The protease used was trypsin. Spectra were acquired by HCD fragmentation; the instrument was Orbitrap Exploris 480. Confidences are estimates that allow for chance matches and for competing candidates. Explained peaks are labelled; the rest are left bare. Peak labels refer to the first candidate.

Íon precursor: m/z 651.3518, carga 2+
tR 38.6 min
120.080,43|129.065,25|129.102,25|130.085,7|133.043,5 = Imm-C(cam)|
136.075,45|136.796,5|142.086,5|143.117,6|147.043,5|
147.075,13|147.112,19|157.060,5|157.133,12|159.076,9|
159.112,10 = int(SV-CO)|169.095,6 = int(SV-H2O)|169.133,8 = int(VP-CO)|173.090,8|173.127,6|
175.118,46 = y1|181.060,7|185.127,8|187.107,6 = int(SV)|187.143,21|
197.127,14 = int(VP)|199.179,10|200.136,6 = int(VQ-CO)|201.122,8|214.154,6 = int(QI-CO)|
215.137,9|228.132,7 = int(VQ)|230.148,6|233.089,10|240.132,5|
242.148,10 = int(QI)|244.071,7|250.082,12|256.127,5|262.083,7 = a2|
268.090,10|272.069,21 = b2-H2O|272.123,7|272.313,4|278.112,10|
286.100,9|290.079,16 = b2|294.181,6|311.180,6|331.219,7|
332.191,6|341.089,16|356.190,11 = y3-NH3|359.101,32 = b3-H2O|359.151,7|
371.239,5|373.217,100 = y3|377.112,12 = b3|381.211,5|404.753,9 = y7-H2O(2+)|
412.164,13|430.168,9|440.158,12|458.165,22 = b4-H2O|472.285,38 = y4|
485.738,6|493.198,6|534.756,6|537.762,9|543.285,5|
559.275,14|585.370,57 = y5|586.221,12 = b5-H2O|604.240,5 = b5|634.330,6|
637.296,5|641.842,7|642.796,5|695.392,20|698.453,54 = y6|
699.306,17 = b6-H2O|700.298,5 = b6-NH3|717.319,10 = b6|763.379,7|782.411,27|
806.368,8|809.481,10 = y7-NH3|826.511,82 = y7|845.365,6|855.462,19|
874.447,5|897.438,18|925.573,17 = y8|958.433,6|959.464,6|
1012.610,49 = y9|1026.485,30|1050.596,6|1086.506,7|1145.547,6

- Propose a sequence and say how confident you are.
  EC[+57.0215]SVQILVPTR (confidence 0.90)

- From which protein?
  protein-serine/threonine phosphatase (CELE_W04A8.1, A0A8S4Q990), residues 435 to 445.

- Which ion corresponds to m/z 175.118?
  The peak at m/z 175.118 is assigned to y1, which represents the last residue (R), charge 1+.

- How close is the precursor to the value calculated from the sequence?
  That is an error of +6.2 ppm, since the calculated m/z is 651.3477.

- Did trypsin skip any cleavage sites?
  None.